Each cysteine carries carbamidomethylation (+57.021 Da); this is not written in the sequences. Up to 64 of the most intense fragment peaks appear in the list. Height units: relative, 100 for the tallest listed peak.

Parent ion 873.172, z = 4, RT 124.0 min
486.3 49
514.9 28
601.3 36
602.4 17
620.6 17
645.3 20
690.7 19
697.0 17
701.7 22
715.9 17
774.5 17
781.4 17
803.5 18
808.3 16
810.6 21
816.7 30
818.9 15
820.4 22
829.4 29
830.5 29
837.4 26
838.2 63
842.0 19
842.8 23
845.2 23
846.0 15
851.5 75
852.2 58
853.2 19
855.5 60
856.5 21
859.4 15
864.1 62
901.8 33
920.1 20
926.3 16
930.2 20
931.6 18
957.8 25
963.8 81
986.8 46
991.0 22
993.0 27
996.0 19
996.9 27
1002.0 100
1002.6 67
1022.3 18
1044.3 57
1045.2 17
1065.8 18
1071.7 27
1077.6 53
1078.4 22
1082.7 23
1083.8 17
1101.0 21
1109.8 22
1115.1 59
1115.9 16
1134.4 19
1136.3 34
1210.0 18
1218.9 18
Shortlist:
  RGSDEQHFAPN[+0.9840]YSALQGLDLAFNDQIDPEIK, favoured, 65%
  RGSDEQ[+0.9840]HFAPNYSALQGLDLAFNDQIDPEIK, outside chance, 10%
  RGSDEQHFAPNYSALQ[+0.9840]GLDLAFNDQIDPEIK, outside chance, 5%
These differ only in where the modification sits.
From protein: Protein DltD (dltD, P39578) | Precursor neutral mass: 3488.659 Da
Peak assignments (top candidate): 486.3 (y4) | 514.9 (b9²⁺) | 601.3 (y5) | 602.4 (y5 isotope) | 810.6 (b7) | 838.2 (b15²⁺) | 957.8 (y8) | 1044.3 (y19²⁺) | 1071.7 (y9) | 1218.9 (y10)

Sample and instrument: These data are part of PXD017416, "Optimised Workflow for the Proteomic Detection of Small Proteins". Taxonomy: Bacillus subtilis subsp. subtilis str. 168. Sample conditions: strain: 168 trp+; material: cells; extract: Lys-C digest; method: LTQ Orbitrap Elite, CID. The fragments were produced by CID. Low-resolution MS/MS; allow 0.5 m/z on fragment masses.